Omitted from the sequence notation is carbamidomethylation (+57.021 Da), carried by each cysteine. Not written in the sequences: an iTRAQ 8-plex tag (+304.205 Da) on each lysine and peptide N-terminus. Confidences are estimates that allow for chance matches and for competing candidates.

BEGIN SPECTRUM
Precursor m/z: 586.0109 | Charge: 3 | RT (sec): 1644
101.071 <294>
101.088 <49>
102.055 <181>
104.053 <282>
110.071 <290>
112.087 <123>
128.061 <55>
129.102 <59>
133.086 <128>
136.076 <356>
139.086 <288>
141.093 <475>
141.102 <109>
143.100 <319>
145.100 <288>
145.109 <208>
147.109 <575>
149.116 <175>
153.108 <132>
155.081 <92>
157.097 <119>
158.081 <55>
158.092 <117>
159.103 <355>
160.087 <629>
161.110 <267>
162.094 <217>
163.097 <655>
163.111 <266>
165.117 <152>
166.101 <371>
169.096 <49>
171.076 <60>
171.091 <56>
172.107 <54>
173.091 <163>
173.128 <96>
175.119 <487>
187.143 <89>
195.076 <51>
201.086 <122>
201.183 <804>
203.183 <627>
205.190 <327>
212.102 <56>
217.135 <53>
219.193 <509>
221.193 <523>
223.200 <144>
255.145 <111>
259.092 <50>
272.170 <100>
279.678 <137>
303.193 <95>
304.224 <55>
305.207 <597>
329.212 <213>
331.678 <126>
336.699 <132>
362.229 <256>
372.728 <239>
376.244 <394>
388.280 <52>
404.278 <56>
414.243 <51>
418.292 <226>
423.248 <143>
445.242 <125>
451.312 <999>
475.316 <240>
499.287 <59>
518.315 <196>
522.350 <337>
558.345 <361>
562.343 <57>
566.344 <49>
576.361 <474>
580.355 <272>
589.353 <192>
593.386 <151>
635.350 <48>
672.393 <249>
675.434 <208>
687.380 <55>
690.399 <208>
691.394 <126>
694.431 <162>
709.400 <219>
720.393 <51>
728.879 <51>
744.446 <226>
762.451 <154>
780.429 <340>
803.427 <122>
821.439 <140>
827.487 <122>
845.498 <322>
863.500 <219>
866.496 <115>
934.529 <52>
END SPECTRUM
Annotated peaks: 451.31 y1; 522.35 y2; 593.39 y3; 694.43 y4; 376.24 b1; 518.32 b3; 589.35 b4; 690.40 b5; 821.44 b6; 934.53 b7; 576.36 y3-NH3; 672.39 b5-H2O; 803.43 b6-H2O; 101.07 imm Q; 104.05 imm M; 305.21 whole tag
Possible peptides:
1. AAAATMLQTAAK (confidence 0.99)
Molecular formula: C62[13C]14H134N20[15N]2O22S
Explained intensity: 22%
Bond coverage: 10 of 11
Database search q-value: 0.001
Taxon: Microcystis aeruginosa
Neutral mass: 1755.011 Da

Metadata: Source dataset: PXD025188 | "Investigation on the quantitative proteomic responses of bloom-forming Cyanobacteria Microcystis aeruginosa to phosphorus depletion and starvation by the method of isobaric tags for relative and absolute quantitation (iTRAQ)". Derived from Microcystis aeruginosa. Experimental condition: strain: FACHB-905; material: cells; medium: BG-11 with varied phosphorus; time: 7 days; mixed conditions: phosphorus 5.4 mg/L (2 replicates), 0.054 mg/L (3 replicates), 0 mg/L (3 replicates); fraction: SCX fraction 10. Digestion was done with trypsin. Tandem mass spectra were obtained on Q Exactive HF by means of HCD fragmentation.